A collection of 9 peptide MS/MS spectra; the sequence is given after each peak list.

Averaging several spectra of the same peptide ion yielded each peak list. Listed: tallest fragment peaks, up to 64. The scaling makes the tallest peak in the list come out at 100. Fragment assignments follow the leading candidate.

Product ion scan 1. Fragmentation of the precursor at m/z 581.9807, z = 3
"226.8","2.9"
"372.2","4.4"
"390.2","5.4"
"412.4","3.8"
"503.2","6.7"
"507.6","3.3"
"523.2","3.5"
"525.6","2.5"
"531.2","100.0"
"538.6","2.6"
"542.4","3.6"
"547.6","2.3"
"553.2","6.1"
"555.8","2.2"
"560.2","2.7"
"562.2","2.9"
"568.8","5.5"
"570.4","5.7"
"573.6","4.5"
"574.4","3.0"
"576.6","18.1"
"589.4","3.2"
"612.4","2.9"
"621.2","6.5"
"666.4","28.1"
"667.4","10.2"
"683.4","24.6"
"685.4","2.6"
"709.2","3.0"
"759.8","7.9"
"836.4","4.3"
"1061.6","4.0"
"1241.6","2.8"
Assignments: 531.2 (y_9²⁺); 666.4 (b_7-NH3); 683.4 (b_7); 667.4 (b_7-NH3 isotope); 503.2 (y_4); 553.2 (b_6-NH3); 570.4 (b_6); 390.2 (y_3); 372.2 (y_3-H2O); 1061.6 (y_9); 412.4 (b_4); 542.4 (a_6); 612.4 (b_12-H2O²⁺); 1241.6 (b_12)
Peptide matches:
- ILNASAIPEGQFIENK, 0.90
Modifications: none | Bond coverage: 5 of 15

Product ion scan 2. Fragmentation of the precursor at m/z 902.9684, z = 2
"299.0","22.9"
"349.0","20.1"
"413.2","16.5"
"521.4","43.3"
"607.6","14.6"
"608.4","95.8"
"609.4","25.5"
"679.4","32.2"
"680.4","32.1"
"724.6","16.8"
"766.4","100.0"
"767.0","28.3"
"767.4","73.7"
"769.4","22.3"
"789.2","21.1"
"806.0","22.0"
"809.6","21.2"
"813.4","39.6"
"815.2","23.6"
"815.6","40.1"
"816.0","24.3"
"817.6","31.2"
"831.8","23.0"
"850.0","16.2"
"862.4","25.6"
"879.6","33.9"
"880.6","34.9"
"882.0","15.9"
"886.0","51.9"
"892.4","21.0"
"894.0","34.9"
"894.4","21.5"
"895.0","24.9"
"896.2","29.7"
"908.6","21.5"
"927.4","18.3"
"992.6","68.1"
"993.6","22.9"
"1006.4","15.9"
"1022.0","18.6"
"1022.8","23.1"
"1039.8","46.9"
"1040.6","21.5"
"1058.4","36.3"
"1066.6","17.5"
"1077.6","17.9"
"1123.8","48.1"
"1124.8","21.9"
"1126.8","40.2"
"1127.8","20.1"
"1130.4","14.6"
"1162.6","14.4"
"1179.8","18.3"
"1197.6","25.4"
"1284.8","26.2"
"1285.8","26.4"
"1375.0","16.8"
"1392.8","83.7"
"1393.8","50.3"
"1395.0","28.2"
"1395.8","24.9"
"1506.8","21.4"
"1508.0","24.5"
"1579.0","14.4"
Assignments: 766.4 (y_7); 608.4 (y_5); 1392.8 (y_13); 992.6 (y_9); 1393.8 (y_13 isotope); 1123.8 (y_10); 1039.8 (b_10); 521.4 (y_4); 1126.8 (b_11); 813.4 (b_8); 894.0 (prec-H2O²⁺); 879.6 (y_8); 679.4 (y_6); 1285.8 (b_13 isotope); 1284.8 (b_13); 609.4 (y_5 isotope); 1197.6 (b_12); 1508.0 (y_14 isotope); 993.6 (y_9 isotope); 1124.8 (y_10 isotope); 908.6 (b_9-H2O); 1506.8 (y_14); 1127.8 (b_11 isotope); 1179.8 (b_12-H2O); 413.2 (b_4)
Peptide matches:
- NIANPTAMLLSASNM(+15.99)LK, 0.99
Modifications: oxidation on M15 | Bond coverage: 9 of 16

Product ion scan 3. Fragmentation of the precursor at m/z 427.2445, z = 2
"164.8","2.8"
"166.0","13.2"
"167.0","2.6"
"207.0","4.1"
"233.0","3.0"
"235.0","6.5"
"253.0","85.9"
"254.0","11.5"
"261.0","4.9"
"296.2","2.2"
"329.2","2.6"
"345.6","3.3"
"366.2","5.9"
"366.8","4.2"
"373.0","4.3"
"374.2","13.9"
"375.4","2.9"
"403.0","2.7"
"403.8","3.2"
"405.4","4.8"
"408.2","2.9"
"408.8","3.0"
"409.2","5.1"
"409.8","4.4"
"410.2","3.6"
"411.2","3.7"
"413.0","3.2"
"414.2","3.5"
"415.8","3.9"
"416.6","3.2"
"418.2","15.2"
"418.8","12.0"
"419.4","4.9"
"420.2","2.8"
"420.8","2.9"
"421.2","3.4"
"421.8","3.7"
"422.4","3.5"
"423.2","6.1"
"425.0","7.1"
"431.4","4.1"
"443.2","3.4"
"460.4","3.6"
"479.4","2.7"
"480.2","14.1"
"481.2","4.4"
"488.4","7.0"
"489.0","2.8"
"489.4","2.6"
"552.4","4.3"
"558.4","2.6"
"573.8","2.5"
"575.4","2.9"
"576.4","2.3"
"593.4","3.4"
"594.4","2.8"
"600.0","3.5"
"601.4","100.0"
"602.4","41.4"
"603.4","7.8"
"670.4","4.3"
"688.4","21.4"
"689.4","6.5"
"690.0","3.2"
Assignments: 601.4 (b_6); 253.0 (y_2); 602.4 (b_6 isotope); 688.4 (b_7); 418.2 (prec-H2O²⁺); 480.2 (y_5); 374.2 (b_3); 166.0 (y_1); 689.4 (b_7 isotope); 423.2 (y_4); 366.2 (y_3); 481.2 (y_5 isotope); 670.4 (b_7-H2O); 375.4 (b_3 isotope)
Peptide matches:
- LFIGGLSF, 0.99
Modifications: none | Bond coverage: 5 of 7

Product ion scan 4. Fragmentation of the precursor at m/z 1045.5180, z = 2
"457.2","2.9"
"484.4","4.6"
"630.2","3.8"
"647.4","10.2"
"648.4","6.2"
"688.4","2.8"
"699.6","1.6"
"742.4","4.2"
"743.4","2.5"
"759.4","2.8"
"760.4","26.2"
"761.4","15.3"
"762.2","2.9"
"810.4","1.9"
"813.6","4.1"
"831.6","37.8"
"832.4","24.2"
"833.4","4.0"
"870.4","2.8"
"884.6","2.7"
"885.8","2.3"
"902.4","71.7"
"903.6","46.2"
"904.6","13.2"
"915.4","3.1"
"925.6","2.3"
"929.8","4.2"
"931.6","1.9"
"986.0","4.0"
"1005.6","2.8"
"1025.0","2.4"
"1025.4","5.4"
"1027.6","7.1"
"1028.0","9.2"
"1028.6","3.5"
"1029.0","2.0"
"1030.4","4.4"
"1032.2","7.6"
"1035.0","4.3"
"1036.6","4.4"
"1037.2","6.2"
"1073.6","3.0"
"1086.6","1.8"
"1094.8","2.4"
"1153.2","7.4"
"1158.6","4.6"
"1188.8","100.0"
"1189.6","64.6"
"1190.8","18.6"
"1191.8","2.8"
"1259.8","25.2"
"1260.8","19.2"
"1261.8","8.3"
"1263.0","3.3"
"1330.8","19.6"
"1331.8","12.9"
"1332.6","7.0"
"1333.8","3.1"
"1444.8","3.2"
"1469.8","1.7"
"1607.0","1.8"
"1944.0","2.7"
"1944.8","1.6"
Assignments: 1188.8 (y_12); 902.4 (b_9); 903.6 (b_9 isotope); 831.6 (b_8); 760.4 (b_7); 1259.8 (y_13); 832.4 (b_8 isotope); 1330.8 (y_14); 1260.8 (y_13 isotope); 761.4 (b_7 isotope); 647.4 (b_6); 484.4 (b_5); 1036.6 (prec-H2O²⁺); 813.6 (b_8-H2O); 1073.6 (y_11-H2O); 688.4 (y_6); 759.4 (y_7); 884.6 (b_9-H2O); 1944.0 (b_20); 1607.0 (y_16); 1086.6 (b_11); 1944.8 (b_20 isotope)
Peptide matches:
- Q(-17.03)SGVEYIAAPSGSTADEVVVK, 0.90
Modifications: cyclisation to pyroglutamate on Q1 | Bond coverage: 9 of 20

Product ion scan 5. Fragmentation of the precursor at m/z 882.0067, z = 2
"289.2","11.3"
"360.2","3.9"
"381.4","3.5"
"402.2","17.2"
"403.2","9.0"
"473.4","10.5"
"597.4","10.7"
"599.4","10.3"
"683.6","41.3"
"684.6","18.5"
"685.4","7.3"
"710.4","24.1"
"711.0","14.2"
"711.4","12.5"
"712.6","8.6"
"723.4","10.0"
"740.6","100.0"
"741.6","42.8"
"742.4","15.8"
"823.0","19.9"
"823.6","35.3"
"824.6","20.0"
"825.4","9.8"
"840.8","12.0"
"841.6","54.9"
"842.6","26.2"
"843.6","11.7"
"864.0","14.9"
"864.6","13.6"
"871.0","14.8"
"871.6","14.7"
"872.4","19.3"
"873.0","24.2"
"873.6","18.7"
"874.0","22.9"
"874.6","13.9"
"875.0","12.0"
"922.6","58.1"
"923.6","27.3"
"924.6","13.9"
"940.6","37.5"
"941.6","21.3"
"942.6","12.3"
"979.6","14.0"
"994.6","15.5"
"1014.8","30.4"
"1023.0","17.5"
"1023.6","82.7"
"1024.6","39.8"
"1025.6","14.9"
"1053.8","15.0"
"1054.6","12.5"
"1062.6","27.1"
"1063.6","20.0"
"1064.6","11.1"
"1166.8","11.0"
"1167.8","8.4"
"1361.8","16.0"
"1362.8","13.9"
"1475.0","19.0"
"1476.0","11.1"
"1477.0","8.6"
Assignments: 740.6 (y_7); 1023.6 (b_10); 922.6 (b_9); 841.6 (y_8); 741.6 (y_7 isotope); 683.6 (y_6); 1024.6 (b_10 isotope); 940.6 (y_9); 823.6 (b_8); 923.6 (b_9 isotope); 1062.6 (b_11-H2O); 842.6 (y_8 isotope); 873.0 (prec-H2O²⁺); 710.4 (b_7); 941.6 (y_9 isotope); 824.6 (b_8 isotope); 1063.6 (b_11-H2O isotope); 1475.0 (b_15); 684.6 (y_6 isotope); 402.2 (y_3); 1361.8 (b_14); 1053.8 (y_10); 1362.8 (b_14 isotope); 289.2 (y_2); 1476.0 (b_15 isotope); 1166.8 (y_11); 597.4 (b_6); 473.4 (y_4); 723.4 (y_7-NH3); 1167.8 (y_11 isotope)
Peptide matches:
- Q(-17.03)LDSGLLLVTGPLAINR, 0.99
Modifications: cyclisation to pyroglutamate on Q1 | Bond coverage: 9 of 16

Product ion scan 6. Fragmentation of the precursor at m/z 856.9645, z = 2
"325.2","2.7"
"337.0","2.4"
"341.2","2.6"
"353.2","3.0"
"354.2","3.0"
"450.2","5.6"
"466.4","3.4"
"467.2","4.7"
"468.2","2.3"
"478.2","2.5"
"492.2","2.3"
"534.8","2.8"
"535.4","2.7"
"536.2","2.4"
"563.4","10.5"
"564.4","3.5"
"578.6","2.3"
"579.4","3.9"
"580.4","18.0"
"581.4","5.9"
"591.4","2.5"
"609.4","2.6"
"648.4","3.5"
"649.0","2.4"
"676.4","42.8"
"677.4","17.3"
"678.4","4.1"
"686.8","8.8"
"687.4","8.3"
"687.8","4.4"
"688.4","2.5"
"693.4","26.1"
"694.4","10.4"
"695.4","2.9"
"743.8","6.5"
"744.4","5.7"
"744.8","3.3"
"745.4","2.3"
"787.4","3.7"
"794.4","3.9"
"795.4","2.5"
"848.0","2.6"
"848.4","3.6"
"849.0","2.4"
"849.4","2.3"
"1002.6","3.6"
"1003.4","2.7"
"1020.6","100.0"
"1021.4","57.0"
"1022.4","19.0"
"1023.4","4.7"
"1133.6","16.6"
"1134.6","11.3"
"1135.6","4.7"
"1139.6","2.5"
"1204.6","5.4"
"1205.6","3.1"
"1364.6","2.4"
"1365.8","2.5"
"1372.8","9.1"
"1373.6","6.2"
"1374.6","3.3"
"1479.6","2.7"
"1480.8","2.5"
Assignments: 1020.6 (y_9); 1021.4 (y_9 isotope); 676.4 (b_7-NH3); 693.4 (b_7); 580.4 (b_6); 677.4 (b_7-NH3 isotope); 1133.6 (y_10); 1134.6 (y_10 isotope); 563.4 (b_6-NH3); 694.4 (b_7 isotope); 1372.8 (y_13); 686.8 (y_13²⁺); 581.4 (b_6 isotope); 1204.6 (y_11); 794.4 (y_7); 1002.6 (y_9-H2O); 564.4 (b_6-NH3 isotope); 1205.6 (y_11 isotope); 1003.4 (y_9-H2O isotope); 341.2 (b_3); 848.0 (prec-H2O²⁺); 609.4 (y_5); 795.4 (y_7 isotope); 591.4 (y_5-H2O); 1364.6 (b_13); 492.2 (b_5-NH3)
Peptide matches:
- ILNPAAIPEGQFIDSK, 0.99
Modifications: none | Bond coverage: 7 of 15

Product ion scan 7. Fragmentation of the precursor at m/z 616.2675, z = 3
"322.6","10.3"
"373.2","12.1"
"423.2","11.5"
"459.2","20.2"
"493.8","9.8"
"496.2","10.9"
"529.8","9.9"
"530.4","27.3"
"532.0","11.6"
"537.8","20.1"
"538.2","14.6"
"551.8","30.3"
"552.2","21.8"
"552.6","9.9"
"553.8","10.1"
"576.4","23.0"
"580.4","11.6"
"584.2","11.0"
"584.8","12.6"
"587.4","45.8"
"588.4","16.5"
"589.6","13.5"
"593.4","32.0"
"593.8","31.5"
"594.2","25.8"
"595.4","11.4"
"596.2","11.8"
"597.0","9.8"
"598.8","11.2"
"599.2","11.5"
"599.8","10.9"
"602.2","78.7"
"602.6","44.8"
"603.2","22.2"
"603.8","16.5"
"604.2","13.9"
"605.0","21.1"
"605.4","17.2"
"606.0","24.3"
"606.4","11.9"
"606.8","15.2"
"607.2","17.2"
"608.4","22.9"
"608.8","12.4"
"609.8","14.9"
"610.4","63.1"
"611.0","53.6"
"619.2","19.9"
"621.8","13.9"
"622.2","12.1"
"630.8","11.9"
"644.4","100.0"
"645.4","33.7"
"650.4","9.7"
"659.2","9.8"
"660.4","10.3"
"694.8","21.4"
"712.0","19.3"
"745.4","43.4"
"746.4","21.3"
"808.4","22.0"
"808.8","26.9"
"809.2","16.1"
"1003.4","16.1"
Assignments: 644.4 (y_7); 602.2 (b_10²⁺); 610.4 (prec-H2O³⁺); 587.4 (y_6); 745.4 (y_8); 645.4 (y_7 isotope); 593.4 (b_10-H2O²⁺); 551.8 (b_9²⁺); 530.4 (y_5); 576.4 (y_11²⁺); 808.4 (b_15²⁺); 694.8 (b_13²⁺); 746.4 (y_8 isotope); 459.2 (y_4); 588.4 (y_6 isotope); 1003.4 (b_8); 373.2 (y_8²⁺); 630.8 (b_11²⁺); 496.2 (y_10²⁺); 659.2 (b_12²⁺)
Peptide matches:
- FETGNM(+15.99)C(+57.02)M(+15.99)VTGGANLGR, 0.99
Modifications: oxidation on M6, carbamidomethylation on C7 and oxidation on M8 | Bond coverage: 9 of 16 | From protein: Small ribosomal subunit protein eS4 (rps4x, Q642H9) | Location: 175-191

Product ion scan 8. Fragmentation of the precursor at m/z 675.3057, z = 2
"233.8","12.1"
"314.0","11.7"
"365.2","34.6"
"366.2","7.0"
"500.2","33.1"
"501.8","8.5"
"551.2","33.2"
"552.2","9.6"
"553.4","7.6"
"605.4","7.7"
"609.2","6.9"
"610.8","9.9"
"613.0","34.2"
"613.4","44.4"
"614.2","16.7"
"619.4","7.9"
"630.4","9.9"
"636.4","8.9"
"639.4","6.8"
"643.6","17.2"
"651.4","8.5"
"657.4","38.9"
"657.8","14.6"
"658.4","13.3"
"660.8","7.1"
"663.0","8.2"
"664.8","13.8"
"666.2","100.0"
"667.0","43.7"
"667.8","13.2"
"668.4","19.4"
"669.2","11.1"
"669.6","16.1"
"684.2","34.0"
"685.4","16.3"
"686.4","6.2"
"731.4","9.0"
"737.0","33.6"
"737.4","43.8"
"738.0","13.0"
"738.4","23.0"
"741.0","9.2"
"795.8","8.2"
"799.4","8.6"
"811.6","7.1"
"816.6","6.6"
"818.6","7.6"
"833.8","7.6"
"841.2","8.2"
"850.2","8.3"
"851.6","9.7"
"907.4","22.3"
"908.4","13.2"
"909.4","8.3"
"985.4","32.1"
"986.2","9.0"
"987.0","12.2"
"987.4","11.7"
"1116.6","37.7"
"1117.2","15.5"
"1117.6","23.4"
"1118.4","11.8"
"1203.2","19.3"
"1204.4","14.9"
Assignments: 613.4 (b_6); 737.4 (y_6); 1116.6 (b_10); 365.2 (y_3); 684.2 (b_7); 551.2 (y_4); 500.2 (b_5); 985.4 (b_9); 907.4 (y_8); 908.4 (y_8 isotope); 314.0 (b_3); 552.2 (y_4 isotope); 799.4 (b_8); 850.2 (y_7); 366.2 (y_3 isotope)
Peptide matches:
- (+42.01)-AEAEGLADWMSK, 0.99
Modifications: acetylation on the N-terminus | Bond coverage: 8 of 11

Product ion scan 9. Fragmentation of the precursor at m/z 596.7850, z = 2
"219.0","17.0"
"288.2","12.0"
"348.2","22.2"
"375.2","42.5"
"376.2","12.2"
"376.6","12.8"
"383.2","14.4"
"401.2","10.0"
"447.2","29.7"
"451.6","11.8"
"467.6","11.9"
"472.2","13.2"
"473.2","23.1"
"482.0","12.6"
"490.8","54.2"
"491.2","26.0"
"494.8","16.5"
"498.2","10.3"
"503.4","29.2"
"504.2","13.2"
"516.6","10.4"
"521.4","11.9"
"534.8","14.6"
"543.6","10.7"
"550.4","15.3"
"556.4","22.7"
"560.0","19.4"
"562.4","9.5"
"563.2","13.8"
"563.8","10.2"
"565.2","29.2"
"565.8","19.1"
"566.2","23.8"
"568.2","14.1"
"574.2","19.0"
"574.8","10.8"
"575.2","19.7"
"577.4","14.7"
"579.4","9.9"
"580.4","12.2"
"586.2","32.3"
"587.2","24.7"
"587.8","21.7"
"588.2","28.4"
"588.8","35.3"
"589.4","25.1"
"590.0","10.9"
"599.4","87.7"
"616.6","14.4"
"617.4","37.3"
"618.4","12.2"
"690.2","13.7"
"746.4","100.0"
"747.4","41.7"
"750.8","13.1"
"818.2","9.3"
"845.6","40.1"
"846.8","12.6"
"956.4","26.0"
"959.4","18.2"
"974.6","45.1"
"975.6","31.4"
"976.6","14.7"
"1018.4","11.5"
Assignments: 746.4 (y_6); 974.6 (y_8); 375.2 (y_3); 747.4 (y_6 isotope); 845.6 (y_7); 617.4 (y_5); 975.6 (y_8 isotope); 447.2 (b_4); 503.4 (y_4); 348.2 (b_3); 587.8 (prec-H2O²⁺); 219.0 (b_2); 504.2 (y_4 isotope); 618.4 (y_5 isotope); 376.2 (y_3 isotope); 288.2 (y_2)
Peptide matches:
- AM(+15.99)EVENQSLR, 0.99
Modifications: oxidation on M2 | Bond coverage: 7 of 9

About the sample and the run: Organism of origin: Danio rerio. The spectra were recorded with CID fragmentation. Fragments were measured at unit resolution, so match them within 0.5 m/z.